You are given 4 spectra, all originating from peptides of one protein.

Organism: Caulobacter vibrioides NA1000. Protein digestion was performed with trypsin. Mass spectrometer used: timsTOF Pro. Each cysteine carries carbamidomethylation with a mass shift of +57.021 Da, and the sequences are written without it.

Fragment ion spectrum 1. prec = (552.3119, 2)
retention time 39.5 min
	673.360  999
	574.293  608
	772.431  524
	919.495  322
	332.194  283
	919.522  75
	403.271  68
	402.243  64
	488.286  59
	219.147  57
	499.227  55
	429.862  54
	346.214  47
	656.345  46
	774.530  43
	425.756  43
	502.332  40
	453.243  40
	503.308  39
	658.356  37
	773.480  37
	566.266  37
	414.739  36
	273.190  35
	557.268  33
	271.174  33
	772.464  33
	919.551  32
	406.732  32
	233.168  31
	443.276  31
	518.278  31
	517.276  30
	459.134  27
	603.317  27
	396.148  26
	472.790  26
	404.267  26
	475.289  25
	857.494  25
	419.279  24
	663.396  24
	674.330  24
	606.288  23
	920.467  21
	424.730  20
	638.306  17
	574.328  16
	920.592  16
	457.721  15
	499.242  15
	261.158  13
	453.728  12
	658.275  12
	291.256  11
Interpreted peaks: y3 (402.24) | y4 (517.28) | y5 (574.29) | y6 (673.36) | y7 (772.43) | y8 (919.50) | b3 (332.19) | y2-NH3 (271.17) | y5-NH3 (557.27) | y6-NH3 (656.35) | int(LF) (261.16) | int(FVV) (346.21)
Rank 1: ALFVVGDNLR, probability 99%

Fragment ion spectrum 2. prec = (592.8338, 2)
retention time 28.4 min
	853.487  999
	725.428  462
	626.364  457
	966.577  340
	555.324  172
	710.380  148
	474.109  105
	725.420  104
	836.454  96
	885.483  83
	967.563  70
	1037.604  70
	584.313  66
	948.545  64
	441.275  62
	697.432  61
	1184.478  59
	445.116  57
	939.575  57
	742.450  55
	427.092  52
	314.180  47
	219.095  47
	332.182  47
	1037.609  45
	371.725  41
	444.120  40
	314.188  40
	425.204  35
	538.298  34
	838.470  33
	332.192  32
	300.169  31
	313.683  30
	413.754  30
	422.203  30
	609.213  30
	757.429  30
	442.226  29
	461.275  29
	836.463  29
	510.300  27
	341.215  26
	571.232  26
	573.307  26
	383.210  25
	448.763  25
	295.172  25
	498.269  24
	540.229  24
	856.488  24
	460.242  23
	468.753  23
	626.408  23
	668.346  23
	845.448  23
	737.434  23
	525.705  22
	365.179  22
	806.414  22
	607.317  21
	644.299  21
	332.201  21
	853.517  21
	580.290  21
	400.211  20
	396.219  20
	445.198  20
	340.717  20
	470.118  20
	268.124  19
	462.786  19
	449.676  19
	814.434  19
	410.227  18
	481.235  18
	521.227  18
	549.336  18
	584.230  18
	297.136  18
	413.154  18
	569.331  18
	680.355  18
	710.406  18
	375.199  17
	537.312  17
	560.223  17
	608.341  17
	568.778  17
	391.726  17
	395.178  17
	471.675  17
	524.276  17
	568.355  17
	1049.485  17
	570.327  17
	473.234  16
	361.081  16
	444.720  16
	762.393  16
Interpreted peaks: y2 (219.10) | y3 (332.18) | y4 (460.24) | b5 (441.28) | b6 (555.32) | b7 (626.36) | b7 2+ (313.68) | b8 (725.43) | b9 (853.49) | b10 (966.58) | b11 (1037.61) | y4-H2O (442.23) | b6-H2O (537.31) | b6-NH3 (538.30) | b7-H2O (608.34) | b9-NH3 (836.46) | b10-H2O (948.55) | b11-H2O 2+ (510.30) | a8 (697.43) | prec-NH3 2+ (584.31) | int(VQI) (341.22)
Rank 1: KGAALNAVQIAE, probability 99%

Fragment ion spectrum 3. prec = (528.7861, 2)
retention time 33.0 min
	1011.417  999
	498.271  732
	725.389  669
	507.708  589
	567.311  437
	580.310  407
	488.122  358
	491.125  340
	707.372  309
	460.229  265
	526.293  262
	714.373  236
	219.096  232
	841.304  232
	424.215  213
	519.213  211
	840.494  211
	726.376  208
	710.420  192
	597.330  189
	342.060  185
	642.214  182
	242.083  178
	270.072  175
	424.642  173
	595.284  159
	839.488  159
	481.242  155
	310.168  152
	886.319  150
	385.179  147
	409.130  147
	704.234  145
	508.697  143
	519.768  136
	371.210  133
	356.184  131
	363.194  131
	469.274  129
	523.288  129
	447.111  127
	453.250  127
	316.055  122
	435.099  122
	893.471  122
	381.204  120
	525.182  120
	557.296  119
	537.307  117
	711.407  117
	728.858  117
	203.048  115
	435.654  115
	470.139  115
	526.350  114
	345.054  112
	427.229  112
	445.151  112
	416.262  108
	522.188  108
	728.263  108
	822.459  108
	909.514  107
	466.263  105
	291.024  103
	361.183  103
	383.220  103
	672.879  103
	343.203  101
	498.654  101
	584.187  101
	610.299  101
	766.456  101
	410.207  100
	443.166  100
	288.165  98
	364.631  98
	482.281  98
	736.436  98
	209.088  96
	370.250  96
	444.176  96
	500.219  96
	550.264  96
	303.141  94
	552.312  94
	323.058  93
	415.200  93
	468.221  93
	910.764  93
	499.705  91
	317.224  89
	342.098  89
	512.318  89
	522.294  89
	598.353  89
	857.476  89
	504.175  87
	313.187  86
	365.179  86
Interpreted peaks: y2 (219.10) | y8 (857.48) | b4 (313.19) | b5 (427.23) | b6 (498.27) | b7 (597.33) | b8 (725.39) | b10 (909.51) | y7-H2O (726.38) | b5-NH3 (410.21) | b6-NH3 (481.24) | b7-NH3 (580.31) | b8-H2O (707.37)
Rank 1: GAALNAVQIAE, probability 99%

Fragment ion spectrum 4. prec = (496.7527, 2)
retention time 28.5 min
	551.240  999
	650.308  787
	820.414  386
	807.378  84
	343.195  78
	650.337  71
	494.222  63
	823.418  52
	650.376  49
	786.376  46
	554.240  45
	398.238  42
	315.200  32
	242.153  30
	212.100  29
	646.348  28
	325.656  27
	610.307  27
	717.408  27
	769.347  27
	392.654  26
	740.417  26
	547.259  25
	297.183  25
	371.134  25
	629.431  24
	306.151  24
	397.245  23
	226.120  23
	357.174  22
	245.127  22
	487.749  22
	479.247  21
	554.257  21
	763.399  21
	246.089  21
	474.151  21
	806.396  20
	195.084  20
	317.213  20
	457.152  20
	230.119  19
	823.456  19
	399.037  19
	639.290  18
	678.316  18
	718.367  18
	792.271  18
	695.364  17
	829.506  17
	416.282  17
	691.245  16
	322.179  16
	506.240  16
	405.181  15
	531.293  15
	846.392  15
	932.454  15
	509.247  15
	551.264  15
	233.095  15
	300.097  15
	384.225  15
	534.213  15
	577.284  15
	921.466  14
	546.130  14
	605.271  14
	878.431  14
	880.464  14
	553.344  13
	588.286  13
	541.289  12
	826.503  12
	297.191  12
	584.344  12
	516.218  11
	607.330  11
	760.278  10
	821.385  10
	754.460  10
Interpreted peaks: y4 (494.22) | y5 (551.24) | y6 (650.31) | y6 2+ (325.66) | y7 (763.40) | y8 (820.41) | y9 (921.47) | b4 (343.20) | y5-NH3 (534.21) | b3-H2O (212.10) | a4 (315.20) | prec-H2O 2+ (487.75) | int(GGM) (246.09)
Rank 1: ATGLVGGMMR, probability 99%

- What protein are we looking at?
  Aspartate-semialdehyde dehydrogenase (asd, A0A0H3CDS9).

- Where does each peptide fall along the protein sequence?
  ATGLVGGMMR (18-27), ALFVVGDNLR (322-331), KGAALNAVQIAE (332-343), GAALNAVQIAE (333-343).

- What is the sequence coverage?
  32 of its 348 residues (9%).